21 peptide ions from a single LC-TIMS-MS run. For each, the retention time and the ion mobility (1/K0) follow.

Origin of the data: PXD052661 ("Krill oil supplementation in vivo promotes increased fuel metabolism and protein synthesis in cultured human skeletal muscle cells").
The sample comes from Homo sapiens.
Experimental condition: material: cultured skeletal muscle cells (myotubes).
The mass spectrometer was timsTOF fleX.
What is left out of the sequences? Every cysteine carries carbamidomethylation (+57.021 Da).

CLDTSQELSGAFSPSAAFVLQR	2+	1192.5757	46.0	1.156
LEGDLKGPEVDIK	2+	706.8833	21.5	0.948
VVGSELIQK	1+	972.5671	17.2	1.275
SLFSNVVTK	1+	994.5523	25.2	1.274
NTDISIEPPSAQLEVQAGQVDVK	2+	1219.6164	36.6	1.169
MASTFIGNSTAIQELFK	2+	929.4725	48.8	1.025
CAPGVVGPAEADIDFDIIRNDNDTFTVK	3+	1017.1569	45.4	0.992
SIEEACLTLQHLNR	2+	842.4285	25.3	0.990
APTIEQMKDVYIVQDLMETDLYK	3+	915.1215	52.8	0.924
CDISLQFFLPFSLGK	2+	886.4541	60.3	0.991
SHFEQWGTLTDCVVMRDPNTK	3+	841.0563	29.8	0.970
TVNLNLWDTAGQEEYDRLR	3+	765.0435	36.7	0.896
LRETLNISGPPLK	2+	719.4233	24.4	0.920
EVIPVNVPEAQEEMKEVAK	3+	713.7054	33.3	0.903
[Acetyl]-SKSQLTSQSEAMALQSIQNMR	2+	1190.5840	29.0	1.153
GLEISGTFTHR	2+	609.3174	20.3	0.862
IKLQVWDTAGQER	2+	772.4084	24.2	0.940
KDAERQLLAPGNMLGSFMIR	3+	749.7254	38.9	0.896
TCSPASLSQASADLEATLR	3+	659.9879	38.0	0.863
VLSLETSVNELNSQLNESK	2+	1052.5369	38.8	1.061
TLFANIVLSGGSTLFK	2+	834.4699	54.1	1.024